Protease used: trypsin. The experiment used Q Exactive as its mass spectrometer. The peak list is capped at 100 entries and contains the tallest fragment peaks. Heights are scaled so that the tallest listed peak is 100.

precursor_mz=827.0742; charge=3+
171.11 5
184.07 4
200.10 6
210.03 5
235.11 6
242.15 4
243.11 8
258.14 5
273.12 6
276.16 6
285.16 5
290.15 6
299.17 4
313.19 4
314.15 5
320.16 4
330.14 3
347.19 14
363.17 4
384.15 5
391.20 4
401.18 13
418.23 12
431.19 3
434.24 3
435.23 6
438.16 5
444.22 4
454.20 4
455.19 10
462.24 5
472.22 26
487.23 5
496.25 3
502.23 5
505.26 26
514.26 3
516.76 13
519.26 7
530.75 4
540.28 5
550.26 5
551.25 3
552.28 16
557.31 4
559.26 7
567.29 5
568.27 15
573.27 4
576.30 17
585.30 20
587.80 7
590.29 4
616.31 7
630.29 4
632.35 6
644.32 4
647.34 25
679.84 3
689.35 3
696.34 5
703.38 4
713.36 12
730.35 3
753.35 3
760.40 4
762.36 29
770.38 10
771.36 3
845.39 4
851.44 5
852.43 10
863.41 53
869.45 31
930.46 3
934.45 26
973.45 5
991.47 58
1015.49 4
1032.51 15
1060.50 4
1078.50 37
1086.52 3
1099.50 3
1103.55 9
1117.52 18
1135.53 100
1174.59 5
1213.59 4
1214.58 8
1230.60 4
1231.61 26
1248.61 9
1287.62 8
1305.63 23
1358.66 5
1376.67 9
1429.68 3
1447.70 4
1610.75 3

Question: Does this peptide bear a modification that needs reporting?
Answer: The answer is no.

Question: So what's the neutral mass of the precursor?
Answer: 2478.201 Da, i.e. (m/z − 1.00728) × 3.

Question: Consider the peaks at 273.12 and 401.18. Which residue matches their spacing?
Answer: The gap equals 128.06 and corresponds to glutamine (Q), which has a residue mass of 128.06.

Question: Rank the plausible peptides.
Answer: {"ASNQAIQGVYAAGLGSGATDAASAAEK": "confident, 99%"}

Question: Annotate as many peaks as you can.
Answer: int(GL) = 171.11 | int(QA) = 200.10 | int(YA) = 235.11 | int(IQ) = 242.15 | int(NQ) = 243.11 | y2-H2O = 258.14 | b3 = 273.12 | y2 = 276.16 | int(QGV) = 285.16 | int(IQG) = 299.17 | int(QAI) = 313.19 | int(NQA) = 314.15 | int(GVY) = 320.16 | int(SNQ) = 330.14 | y3 = 347.19 | int(YAAG) = 363.17 | b4-NH3 = 384.15 | int(GVYA) = 391.20 | b4 = 401.18 | y4 = 418.23 | a5 = 444.22 | b5-H2O = 454.20 | b5-NH3 = 455.19 | b5 = 472.22 | y11-H2O^2 = 487.23 | y5 = 505.26 | y12-H2O^2 = 530.75 | b6-H2O = 567.29 | y6 = 576.30 | b6 = 585.30 | y15-H2O^2 = 644.32 | y7 = 647.34 | y16-H2O^2 = 679.84 | b7-NH3 = 696.34 | b7 = 713.36 | b8-NH3 = 753.35 | y8 = 762.36 | b8 = 770.38 | b9-H2O = 851.44 | b9-NH3 = 852.43 | y9 = 863.41 | b9 = 869.45 | y10 = 934.45 | y11-H2O = 973.45 | y11 = 991.47 | b10-NH3 = 1015.49 | b10 = 1032.51 | y12-H2O = 1060.50 | y12 = 1078.50 | b11-NH3 = 1086.52 | b11 = 1103.55 | y13-H2O = 1117.52 | y13 = 1135.53 | b12 = 1174.59 | b13-H2O = 1213.59 | b13-NH3 = 1214.58 | y14-H2O = 1230.60 | b13 = 1231.61 | y14 = 1248.61 | y15-H2O = 1287.62 | y15 = 1305.63 | y16-H2O = 1358.66 | y16 = 1376.67 | y17 = 1447.70

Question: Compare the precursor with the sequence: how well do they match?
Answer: m/z calculated: 827.0735. Resulting error: +0.9 ppm.

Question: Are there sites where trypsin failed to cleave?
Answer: None present.